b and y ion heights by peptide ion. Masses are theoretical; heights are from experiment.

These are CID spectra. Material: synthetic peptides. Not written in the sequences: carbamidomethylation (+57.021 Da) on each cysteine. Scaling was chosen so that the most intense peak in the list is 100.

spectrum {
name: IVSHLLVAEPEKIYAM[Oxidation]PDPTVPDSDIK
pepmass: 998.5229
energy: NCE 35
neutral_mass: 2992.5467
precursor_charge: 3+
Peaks
(337.671,2%) [y6²⁺]
(375.224,1%) [y3]
(437.251,5%) [b4]
(462.256,9%) [y4]
(486.256,4%) [y9²⁺]
(530.313,1%) [b10²⁺]
(550.335,14%) [b5]
(577.283,2%) [y5]
(592.296,7%) [y11²⁺]
(594.835,4%) [b11²⁺]
(663.419,20%) [b6]
(665.813,11%) [y12²⁺]
(674.336,80%) [y6]
(701.332,5%) [y13²⁺]
(715.424,5%) [b13²⁺]
(762.487,27%) [b7]
(773.404,6%) [y7]
(782.864,4%) [y14²⁺]
(796.956,10%) [b14²⁺]
(832.475,11%) [b15²⁺]
(833.524,33%) [b8]
(839.406,4%) [y15²⁺]
(874.452,20%) [y8]
(903.453,7%) [y16²⁺]
(905.992,67%) [b16²⁺]
(954.519,7%) [b17²⁺]
(962.567,60%) [b9]
(967.974,11%) [y17²⁺]
(971.504,89%) [y9]
(1012.032,18%) [b18²⁺]
(1016.501,24%) [y18²⁺]
(1059.620,3%) [b10]
(1060.558,4%) [b19²⁺]
(1081.022,11%) [y19²⁺]
(1086.531,6%) [y10]
(1111.082,4%) [b20²⁺]
(1116.541,34%) [y20²⁺]
(1160.616,81%) [b21²⁺]
(1166.075,16%) [y21²⁺]
(1183.584,100%) [y11]
(1188.662,7%) [b11]
(1209.143,7%) [b22²⁺]
(1222.617,34%) [y22²⁺]
(1266.656,6%) [b23²⁺]
(1279.159,14%) [y23²⁺]
(1316.757,6%) [b12]
(1330.620,12%) [y12]
(1347.688,2%) [y24²⁺]
(1367.686,4%) [b25²⁺]
(1391.204,12%) [y25²⁺]
(1401.657,12%) [y13]
(1424.228,2%) [b26²⁺]
(1429.841,5%) [b13]
(1440.739,2%) [y26²⁺]
(1564.720,10%) [y14]
(1592.905,8%) [b14]
(1663.942,7%) [b15]
(1677.804,1%) [y15]
(1810.977,8%) [b16]
}

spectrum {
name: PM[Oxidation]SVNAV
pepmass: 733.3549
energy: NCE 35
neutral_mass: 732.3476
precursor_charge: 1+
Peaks
(245.095,18%) [b2]
(303.166,4%) [y3]
(332.127,12%) [b3]
(402.235,1%) [y4]
(431.196,39%) [b4]
(489.267,11%) [y5]
(545.239,39%) [b5]
(616.276,100%) [b6]
(636.302,3%) [y6]
}

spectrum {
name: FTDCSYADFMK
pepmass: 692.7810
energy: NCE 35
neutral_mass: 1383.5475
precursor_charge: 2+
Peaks
(249.123,15%) [b2]
(278.153,5%) [y2]
(364.150,6%) [b3]
(425.222,19%) [y3]
(511.210,4%) [y8²⁺]
(524.181,9%) [b4]
(540.249,21%) [y4]
(568.723,16%) [y9²⁺]
(611.286,38%) [y5]
(619.247,20%) [y10²⁺]
(774.349,42%) [y6]
(845.313,7%) [b7]
(861.381,48%) [y7]
(960.340,13%) [b8]
(1021.412,33%) [y8]
(1107.409,6%) [b9]
(1136.439,100%) [y9]
(1237.486,9%) [y10]
(1238.449,12%) [b10]
}

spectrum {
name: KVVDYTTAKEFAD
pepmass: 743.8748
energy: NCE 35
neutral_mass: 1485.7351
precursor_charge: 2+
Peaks
(228.171,3%) [b2]
(327.239,16%) [b3]
(352.150,5%) [y3]
(353.692,3%) [b6²⁺]
(391.190,2%) [y7²⁺]
(441.714,2%) [y8²⁺]
(442.266,63%) [b4]
(481.193,6%) [y4]
(503.782,3%) [b9²⁺]
(523.245,4%) [y9²⁺]
(568.303,19%) [b10²⁺]
(580.759,2%) [y10²⁺]
(605.329,38%) [b5]
(609.288,35%) [y5]
(630.293,6%) [y11²⁺]
(641.838,59%) [b11²⁺]
(677.356,88%) [b12²⁺]
(679.827,8%) [y12²⁺]
(680.325,26%) [y6]
(706.377,30%) [b6]
(781.373,31%) [y7]
(807.425,20%) [b7]
(878.462,68%) [b8]
(882.420,50%) [y8]
(1006.557,34%) [b9]
(1045.484,100%) [y9]
(1135.599,23%) [b10]
(1160.511,44%) [y10]
(1259.579,64%) [y11]
(1282.668,7%) [b11]
(1358.647,24%) [y12]
}

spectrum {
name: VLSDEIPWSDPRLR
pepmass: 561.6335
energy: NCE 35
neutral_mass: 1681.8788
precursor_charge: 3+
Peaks
(175.119,1%) [y1]
(213.160,5%) [b2]
(271.182,9%) [y4²⁺]
(415.219,10%) [b4]
(465.251,1%) [y7²⁺]
(541.357,8%) [y4]
(544.261,13%) [b5]
(570.320,3%) [y9²⁺]
(634.841,3%) [y10²⁺]
(656.384,1%) [y5]
(657.345,2%) [b6]
(692.354,8%) [y11²⁺]
(735.870,100%) [y12²⁺]
(743.416,1%) [y6]
(754.398,2%) [b7]
(792.412,6%) [y13²⁺]
}

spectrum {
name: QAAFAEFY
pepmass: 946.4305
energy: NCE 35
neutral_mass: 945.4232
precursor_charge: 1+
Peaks
(329.150,3%) [y2]
(418.208,4%) [b4]
(458.192,6%) [y3]
(489.246,8%) [b5]
(529.229,9%) [y4]
(618.288,38%) [b6]
(676.298,19%) [y5]
(747.335,27%) [y6]
(765.357,100%) [b7]
}

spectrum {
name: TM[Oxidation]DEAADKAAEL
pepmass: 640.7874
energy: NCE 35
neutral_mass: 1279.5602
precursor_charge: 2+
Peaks
(249.090,4%) [b2]
(261.145,5%) [y2]
(332.182,2%) [y3]
(364.117,4%) [b3]
(403.219,1%) [y4]
(439.682,1%) [b8²⁺]
(475.200,5%) [b9²⁺]
(493.160,10%) [b4]
(510.719,10%) [b10²⁺]
(531.314,7%) [y5]
(564.197,7%) [b5]
(575.240,100%) [b11²⁺]
(590.264,2%) [y11²⁺]
(646.341,2%) [y6]
(717.378,12%) [y7]
(750.261,15%) [b7]
(788.415,10%) [y8]
(878.356,5%) [b8]
(917.457,4%) [y9]
(949.393,9%) [b9]
(1020.430,45%) [b10]
(1032.484,17%) [y10]
(1149.473,5%) [b11]
}